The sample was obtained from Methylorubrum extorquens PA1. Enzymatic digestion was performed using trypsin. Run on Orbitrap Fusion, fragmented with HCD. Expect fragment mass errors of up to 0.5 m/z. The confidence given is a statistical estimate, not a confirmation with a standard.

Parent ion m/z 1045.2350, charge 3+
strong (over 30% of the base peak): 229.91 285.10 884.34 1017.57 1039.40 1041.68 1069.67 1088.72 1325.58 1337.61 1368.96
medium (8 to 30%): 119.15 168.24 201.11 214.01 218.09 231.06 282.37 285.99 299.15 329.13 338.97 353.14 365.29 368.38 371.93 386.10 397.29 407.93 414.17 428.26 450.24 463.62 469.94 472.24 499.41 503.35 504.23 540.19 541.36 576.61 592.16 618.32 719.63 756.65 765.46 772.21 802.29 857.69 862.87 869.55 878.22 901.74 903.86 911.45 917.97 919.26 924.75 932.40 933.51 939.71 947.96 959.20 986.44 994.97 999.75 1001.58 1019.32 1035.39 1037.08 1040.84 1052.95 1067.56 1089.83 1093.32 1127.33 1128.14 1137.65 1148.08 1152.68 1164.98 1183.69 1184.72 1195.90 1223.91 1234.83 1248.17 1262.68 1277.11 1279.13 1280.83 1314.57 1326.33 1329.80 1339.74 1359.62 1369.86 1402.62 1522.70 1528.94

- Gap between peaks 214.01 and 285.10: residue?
  Gap: 71.09 | Match: alanine (A) | Residue mass: 71.04

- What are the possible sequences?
  VNAISPGEIDTSILSPGTDKLVEQIPQRR (prob. 0.99)

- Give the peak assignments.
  {"214.01": "b2+", "285.10": "b3+", "862.87": "y15++", "919.26": "y16++", "1019.32": "y18++", "1039.40": "precursor-H2O+++", "1069.67": "y19++", "1127.33": "y20++", "1183.69": "y21++", "1184.72": "b12+", "1248.17": "y22++", "1325.58": "y24++", "1368.96": "y25++", "1402.62": "b27++"}

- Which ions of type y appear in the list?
  y15, y16, y18, y19, y20, y21, y22, y24 and y25.

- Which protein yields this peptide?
  Short-chain dehydrogenase/reductase SDR (fixR, A0A2N9AK72), residues 187 to 215 (other genes whose proteins hold it: 1).

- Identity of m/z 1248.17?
  The peak at m/z 1248.17 is assigned to y22++, which represents the last 22 residues (EIDTSILSPGTDKLVEQIPQRR), charge 2+.

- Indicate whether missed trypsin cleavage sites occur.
  2 missed: after K20 and R28.